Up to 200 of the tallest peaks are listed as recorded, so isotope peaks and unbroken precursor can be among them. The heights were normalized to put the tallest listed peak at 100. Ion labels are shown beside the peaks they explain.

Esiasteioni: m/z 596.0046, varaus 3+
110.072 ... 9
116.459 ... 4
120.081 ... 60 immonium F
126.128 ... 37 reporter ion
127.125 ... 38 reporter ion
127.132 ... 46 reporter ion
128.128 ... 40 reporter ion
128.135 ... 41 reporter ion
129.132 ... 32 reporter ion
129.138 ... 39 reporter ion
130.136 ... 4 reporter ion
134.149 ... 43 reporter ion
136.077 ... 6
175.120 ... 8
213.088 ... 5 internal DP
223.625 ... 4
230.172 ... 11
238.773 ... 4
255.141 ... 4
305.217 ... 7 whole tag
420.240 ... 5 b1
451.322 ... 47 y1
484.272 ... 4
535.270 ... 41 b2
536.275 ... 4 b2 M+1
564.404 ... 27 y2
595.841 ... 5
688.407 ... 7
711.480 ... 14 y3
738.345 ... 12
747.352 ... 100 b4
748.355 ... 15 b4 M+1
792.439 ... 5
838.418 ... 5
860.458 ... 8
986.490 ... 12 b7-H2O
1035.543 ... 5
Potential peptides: {"(+304.21)-DDPDLGSAFLK(+304.21)": "99%"}
Modified residues: a TMTpro tag on the N-terminus and a TMTpro tag on K11 | Calculated mass: 1784.9806 Da | Share of listed intensity explained: 87% | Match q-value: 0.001 | Species: Mus musculus | Residues the ladder does not order: P3-D4, L5-A8

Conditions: Source organism: Mus musculus. Conditions of this sample: material: medial prefrontal cortex. The proteins were cleaved with trypsin. Instrument | Orbitrap Fusion Lumos.